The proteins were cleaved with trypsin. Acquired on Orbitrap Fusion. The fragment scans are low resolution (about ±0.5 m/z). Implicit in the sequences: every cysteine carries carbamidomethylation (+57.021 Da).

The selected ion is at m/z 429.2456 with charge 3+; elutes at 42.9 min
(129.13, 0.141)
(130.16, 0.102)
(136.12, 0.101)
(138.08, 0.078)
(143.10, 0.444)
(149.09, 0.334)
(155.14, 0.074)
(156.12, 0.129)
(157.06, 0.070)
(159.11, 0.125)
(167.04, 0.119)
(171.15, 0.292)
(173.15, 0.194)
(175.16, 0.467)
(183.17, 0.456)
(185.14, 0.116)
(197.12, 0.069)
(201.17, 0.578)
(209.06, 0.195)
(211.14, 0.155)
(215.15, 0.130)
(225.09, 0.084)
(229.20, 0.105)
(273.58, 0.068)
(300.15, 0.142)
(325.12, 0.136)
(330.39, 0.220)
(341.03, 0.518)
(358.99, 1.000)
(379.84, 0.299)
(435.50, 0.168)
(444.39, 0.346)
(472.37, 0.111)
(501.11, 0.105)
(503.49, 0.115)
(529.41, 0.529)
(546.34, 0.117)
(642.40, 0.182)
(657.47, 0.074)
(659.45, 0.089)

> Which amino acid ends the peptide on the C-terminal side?
R, that is, arginine.

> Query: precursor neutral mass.
Subtract 1.00728 from the m/z and multiply the result by 3: 1284.715 Da.

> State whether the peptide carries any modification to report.
No, none to report.

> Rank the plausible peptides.
EVGLEVLGSARR (99%)

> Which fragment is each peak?
ion	m/z
y1	175.16
a2	201.17
b2-H2O	211.14
b2	229.20
y5++	273.58
y6++	330.39
y7++	379.84
y8++	444.39
y9++	501.11
y10++	529.41
y5	546.34
y6	659.45

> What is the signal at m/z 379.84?
The peak at m/z 379.84 comes from y7++, that is, the last 7 residues (VLGSARR), charge 2+.

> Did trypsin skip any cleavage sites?
Missed cleavage count: 1; located after R11.

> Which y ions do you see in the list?
y1, y5, y6, y7, y8, y9 and y10.

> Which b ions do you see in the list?
b2.